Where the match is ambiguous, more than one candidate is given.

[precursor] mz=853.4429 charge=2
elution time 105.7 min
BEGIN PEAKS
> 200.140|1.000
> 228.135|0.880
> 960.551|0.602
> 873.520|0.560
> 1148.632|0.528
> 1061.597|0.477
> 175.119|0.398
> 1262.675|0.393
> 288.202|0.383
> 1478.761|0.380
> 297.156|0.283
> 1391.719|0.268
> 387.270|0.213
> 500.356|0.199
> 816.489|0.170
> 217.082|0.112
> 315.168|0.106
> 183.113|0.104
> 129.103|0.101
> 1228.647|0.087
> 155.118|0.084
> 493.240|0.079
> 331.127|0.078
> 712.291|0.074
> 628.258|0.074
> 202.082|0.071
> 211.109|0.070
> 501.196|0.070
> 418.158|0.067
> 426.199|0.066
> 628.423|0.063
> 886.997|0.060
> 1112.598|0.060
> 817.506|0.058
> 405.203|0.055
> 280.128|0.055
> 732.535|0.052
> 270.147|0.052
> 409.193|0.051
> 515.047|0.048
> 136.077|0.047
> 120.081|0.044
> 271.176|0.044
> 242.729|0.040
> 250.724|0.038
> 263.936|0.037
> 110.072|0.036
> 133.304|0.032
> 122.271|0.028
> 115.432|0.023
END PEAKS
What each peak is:
175.119 y_1
200.140 a_2
202.082 int(NS)
211.109 b_2-17
217.082 int(SE)
228.135 b_2
271.176 y_2-17
288.202 y_2
297.156 b_3-18
315.168 b_3
331.127 int(SEN)
387.270 y_3
418.158 int(SENS)
426.199 b_4-18
500.356 y_4
628.258 b_6-17
628.423 y_5
816.489 y_7
873.520 y_8
960.551 y_9
1061.597 y_10
1148.632 y_11
1262.675 y_12
1391.719 y_13
1478.761 y_14
Suggested sequence: NLSENSTSGSTQLVLR (99%)
PTMs: none | Explained intensity: 84% | Backbone bonds with an ion: 13 of 15 | Protein's organism: Homo sapiens | Stretches of unproven order: N1-L2, S10-T11

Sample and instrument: Origin (species): Homo sapiens. Sample details: strain: HEK293T; material: cells; method: Q Exactive, data-dependent MS/MS. Spectra were acquired by HCD fragmentation.